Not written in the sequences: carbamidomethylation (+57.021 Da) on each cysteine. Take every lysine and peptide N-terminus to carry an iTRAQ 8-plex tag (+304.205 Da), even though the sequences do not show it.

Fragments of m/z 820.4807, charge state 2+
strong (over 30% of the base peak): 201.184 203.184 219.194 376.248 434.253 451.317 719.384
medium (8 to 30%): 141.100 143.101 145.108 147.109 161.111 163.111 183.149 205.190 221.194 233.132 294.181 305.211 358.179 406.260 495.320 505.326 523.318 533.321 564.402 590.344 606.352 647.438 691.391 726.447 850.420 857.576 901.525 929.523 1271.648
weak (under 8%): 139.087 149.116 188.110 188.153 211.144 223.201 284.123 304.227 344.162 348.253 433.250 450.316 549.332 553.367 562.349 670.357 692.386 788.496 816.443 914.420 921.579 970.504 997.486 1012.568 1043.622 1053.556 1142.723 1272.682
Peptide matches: {"EVGEPIM(+15.99)IK": "99%"}
Calculated mass: 1638.9476 Da
Precursor mass error: -0.5 ppm
Intensity explained: 41%
Backbone bonds with an ion: 8 of 8
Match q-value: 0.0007
From protein: Myo-inositol 2-dehydrogenase putative (PHATR_3639, B5Y3B2)
Position in protein: 150-158
Neutral mass: 1638.947 Da
Peak labels: {"y1": 451.317, "y2": 564.402, "y5": 921.579, "b1": 434.253, "b2": 533.321, "b3": 590.344, "b4": 719.384, "b5": 816.443, "b6": 929.523, "y3-CH4SO": 647.438, "y5-CH4SO": 857.576, "a1": 406.260, "a2": 505.326, "a3": 562.349, "a4": 691.391, "a6": 901.525, "internal GEP": 284.123, "internal PIM(+15.99)": 358.179, "whole tag": 305.211}

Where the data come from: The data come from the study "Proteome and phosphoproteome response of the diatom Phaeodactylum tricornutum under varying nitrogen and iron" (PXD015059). This sample is of Phaeodactylum tricornutum origin. Recorded for this sample: material: cells. The protease used was trypsin. Instrument: LTQ Orbitrap Velos.